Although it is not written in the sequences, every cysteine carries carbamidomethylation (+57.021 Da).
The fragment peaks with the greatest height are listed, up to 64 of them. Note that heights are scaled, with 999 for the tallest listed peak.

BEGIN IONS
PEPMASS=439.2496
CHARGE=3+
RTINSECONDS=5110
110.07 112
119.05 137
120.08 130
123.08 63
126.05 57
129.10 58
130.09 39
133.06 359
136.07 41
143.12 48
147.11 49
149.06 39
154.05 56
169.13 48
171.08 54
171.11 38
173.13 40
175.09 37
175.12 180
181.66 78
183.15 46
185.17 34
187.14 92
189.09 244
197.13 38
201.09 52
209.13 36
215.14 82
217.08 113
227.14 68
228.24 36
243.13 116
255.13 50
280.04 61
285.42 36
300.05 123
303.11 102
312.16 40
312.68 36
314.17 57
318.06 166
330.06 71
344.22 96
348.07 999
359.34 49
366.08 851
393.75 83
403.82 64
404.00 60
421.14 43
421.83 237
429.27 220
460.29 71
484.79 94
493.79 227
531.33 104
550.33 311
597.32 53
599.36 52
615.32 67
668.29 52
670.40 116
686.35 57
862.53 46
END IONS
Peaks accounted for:
175.12 → y1+
344.22 → y6++
393.75 → y7++
429.27 → y8++
493.79 → y9++
550.33 → y10++
217.08 → b2+
599.36 → y5-NH3+
670.40 → y6-NH3+
484.79 → y9-H2O++
312.16 → b3-H2O+
189.09 → a2+
314.17 → internal-LEA
Best hit: SELEAVAATLRR - 99%
Calculated monoisotopic mass: 1314.7256 Da
Mass error: +1.1 ppm
Matched intensity: 25%
Bond coverage: 6 of 11
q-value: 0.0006
Protein: 5-methyltetrahydropteroyltriglutamate--homocysteine methyltransferase (metE, P9WK07)
Neutral mass: 1314.727 Da
Order not shown by the fragments: S1-E2, A7-R11

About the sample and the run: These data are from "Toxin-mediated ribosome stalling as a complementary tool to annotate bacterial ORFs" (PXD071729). The biological source of the sample is Mycobacterium tuberculosis H37Rv. Enzyme used for proteolysis: trypsin. Source instrument: Orbitrap Eclipse.